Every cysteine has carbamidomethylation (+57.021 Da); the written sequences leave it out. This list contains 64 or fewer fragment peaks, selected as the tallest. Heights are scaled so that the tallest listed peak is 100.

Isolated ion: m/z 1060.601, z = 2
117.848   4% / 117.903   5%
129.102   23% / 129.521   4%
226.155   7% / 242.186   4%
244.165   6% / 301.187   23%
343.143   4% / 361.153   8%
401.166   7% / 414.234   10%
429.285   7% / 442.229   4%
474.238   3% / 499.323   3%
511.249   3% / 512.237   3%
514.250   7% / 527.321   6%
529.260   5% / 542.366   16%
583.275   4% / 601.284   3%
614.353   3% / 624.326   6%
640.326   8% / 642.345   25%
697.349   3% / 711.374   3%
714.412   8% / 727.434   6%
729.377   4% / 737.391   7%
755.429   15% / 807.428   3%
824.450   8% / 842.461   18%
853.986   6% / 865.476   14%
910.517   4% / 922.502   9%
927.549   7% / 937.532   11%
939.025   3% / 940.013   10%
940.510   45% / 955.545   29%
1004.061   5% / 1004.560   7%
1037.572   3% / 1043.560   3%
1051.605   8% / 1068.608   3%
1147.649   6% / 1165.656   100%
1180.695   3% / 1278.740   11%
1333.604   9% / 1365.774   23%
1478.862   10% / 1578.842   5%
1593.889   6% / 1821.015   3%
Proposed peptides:
* IKGDLDISIPKPEGDLKGPK	99%
Mods: none; Calculated mass: 2119.1889 Da; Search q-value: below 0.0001; Order not shown by the fragments: G3-D4, P12-E13, G14-D15, P19-K20
Peak identities: 129.10 is y1-H2O; 226.16 is y2-H2O; 242.19 is b2; 244.17 is y2; 301.19 is y3; 401.17 is internal-GDLD; 414.23 is b4; 429.29 is y4; 499.32 is a5; 512.24 is internal-PEGDL; 527.32 is b5; 542.37 is y5; 614.35 is a6; 640.33 is internal-PEGDLK; 642.35 is b6; 714.41 is y7; 727.43 is a7; 755.43 is b7; 824.45 is b8-H2O; 842.46 is b8; 853.99 is y16^2; 910.52 is b17^2; 922.50 is y9-H2O; 927.55 is a9; 937.53 is b9-H2O; 939.03 is b18^2; 940.01 is y18^2; 940.51 is y9; 955.55 is b9; 1004.06 is y19^2; 1004.56 is y19^2 isotope; 1051.61 is precursor-H2O^2; 1068.61 is y10; 1147.65 is y11-H2O; 1165.66 is y11; 1180.70 is b11; 1278.74 is y12; 1365.77 is y13; 1478.86 is y14; 1578.84 is b15; 1593.89 is y15

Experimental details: Source species: Mus musculus. Enzyme: trypsin. Acquisition: HCD on Orbitrap Exploris 480.